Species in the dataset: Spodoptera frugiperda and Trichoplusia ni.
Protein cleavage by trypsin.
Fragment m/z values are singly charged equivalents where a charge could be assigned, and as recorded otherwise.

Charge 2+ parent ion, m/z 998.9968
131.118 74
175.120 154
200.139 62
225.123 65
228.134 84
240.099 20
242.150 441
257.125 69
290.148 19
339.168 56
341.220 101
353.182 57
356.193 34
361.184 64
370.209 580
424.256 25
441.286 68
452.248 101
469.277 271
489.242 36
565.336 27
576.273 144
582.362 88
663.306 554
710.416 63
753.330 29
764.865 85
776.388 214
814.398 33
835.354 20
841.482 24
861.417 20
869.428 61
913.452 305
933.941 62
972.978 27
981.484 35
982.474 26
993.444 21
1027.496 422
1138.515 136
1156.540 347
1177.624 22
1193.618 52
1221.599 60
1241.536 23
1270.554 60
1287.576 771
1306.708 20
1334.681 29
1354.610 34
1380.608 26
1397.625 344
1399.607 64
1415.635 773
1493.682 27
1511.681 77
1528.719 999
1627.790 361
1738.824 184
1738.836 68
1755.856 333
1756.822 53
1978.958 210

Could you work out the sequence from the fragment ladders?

Since the precursor at m/z 998.9968 has charge 2+, its neutral mass is 1995.979 Da.

y series, read from the C-terminus, starting from water plus a proton (19.018):
y1 175.120: +156.102 = R
y2 290.148: +115.028 = D
y3 361.184: +71.036 = A
y4 489.242: +128.058 = Q
y5 576.273: +87.031 = S
y6 663.306: +87.033 = S
y7 776.388: +113.082 = L/I
y8 913.452: +137.064 = H
y9 1027.496: +114.044 = N
y10 1156.540: +129.044 = E
y11 1287.576: +131.036 = M
y12 1415.635: +128.059 = Q
y13 1528.719: +113.084 = L/I
y14 1627.790: +99.071 = V
y15 1755.856: +128.066 = Q
What is left from the last y ion to MH+: 241.13 = a gap (could be L/I + Q, in either order)

b ladder as read from the N-terminus, with a proton (1.007) as the base:
b2 242.150: +241.143 = a gap (could be L/I + Q, in either order)
b3 370.209: +128.059 = Q
b4 469.277: +99.068 = V
b5 582.362: +113.085 = L/I
b6 710.416: +128.054 = Q
b ion 1221.599: +511.183 = a gap that this step does not resolve
b ion 1334.681: +113.082 = L/I

Putting the steps together: <241.143>QVLQMENHLSSQADR. This is not a full sequence. Read L as L or I.

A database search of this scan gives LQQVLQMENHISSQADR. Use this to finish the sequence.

241.143 = LQ (calculated 241.143)
Calculated mass 1995.980 Da; observed 1995.979 Da.

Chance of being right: 99%
Assignments: {"y1": 175.120, "int(QV-CO)": 200.139, "b2-NH3": 225.123, "int(QV)": 228.134, "b2": 242.150, "int(QQ)": 257.125, "y2": 290.148, "int(QVL)": 341.220, "b3-NH3": 353.182, "int(QQV)": 356.193, "y3": 361.184, "b3": 370.209, "a4": 441.286, "b4-NH3": 452.248, "b4": 469.277, "y4": 489.242, "b5-NH3": 565.336, "y5": 576.273, "b5": 582.362, "y6": 663.306, "b6": 710.416, "y13++": 764.865, "y7": 776.388, "y14++": 814.398, "y15-H2O++": 869.428, "y8": 913.452, "y16-NH3++": 933.941, "y9": 1027.496, "y10-H2O": 1138.515, "y10": 1156.540, "a10": 1193.618, "b10": 1221.599, "y11-NH3": 1270.554, "y11": 1287.576, "b11": 1334.681, "y12-H2O": 1397.625, "y12": 1415.635, "y13-NH3": 1511.681, "y13": 1528.719, "y14": 1627.790, "y15-NH3": 1738.824, "y15": 1755.856}